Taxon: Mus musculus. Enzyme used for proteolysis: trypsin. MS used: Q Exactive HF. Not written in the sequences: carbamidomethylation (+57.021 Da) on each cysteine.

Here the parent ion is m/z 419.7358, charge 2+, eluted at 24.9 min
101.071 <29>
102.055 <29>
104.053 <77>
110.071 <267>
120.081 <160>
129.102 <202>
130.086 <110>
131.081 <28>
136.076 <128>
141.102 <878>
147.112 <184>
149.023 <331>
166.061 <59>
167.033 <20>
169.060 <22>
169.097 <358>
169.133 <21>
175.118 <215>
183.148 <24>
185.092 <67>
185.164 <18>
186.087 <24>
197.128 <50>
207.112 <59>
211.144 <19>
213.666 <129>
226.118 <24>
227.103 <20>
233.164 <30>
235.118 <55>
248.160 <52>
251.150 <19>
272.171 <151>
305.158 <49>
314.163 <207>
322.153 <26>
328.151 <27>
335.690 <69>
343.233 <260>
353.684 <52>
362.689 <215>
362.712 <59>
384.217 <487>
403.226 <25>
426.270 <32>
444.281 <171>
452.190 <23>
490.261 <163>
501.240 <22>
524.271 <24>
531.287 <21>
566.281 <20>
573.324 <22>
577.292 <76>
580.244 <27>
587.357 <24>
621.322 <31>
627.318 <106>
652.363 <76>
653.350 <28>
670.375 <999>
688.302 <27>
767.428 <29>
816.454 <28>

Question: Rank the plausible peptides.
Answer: APPETPVK, probability 99%

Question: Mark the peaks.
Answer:
  102.055 imm E
  129.102 y1-H2O
  130.086 y1-NH3
  141.102 a2
  147.112 y1
  169.097 b2
  169.133 PV-CO internal
  197.128 PV internal
  227.103 PE internal
  328.151 PET internal
  335.690 y6 2+
  343.233 y3
  384.217 y7 2+
  426.270 y4-H2O
  444.281 y4
  524.271 PETPV internal
  573.324 y5
  621.322 PPETPV internal
  652.363 y6-H2O
  653.350 y6-NH3
  670.375 y6
  767.428 y7